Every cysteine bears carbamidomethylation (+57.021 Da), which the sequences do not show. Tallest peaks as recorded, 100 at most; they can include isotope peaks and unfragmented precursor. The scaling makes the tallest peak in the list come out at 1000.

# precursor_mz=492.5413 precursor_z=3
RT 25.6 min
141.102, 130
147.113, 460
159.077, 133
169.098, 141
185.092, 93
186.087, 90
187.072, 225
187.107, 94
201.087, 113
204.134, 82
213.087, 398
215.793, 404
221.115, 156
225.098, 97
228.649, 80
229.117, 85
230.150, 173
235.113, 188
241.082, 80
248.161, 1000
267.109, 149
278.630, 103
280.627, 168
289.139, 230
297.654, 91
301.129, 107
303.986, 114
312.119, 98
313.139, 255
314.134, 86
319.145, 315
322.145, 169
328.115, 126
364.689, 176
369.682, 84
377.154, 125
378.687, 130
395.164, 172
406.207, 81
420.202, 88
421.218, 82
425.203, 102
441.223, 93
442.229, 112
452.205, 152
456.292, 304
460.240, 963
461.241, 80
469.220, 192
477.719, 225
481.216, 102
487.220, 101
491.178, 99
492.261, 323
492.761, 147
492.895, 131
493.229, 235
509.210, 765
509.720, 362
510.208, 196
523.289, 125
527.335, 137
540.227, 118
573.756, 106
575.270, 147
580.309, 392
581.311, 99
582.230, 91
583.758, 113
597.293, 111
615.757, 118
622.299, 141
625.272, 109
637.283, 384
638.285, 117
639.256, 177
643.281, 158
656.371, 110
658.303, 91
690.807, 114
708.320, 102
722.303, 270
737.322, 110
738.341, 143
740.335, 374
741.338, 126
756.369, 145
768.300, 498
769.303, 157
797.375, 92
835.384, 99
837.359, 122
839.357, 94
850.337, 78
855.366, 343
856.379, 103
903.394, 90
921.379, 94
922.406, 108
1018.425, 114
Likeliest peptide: unidentified

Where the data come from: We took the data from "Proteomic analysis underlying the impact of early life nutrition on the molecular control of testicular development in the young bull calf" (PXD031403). The biological source of the sample is Bos taurus. Sample details: material: testes parenchyma. Proteins were proteolysed with trypsin. The fragmentation method was HCD, and the measurements were made on Q Exactive.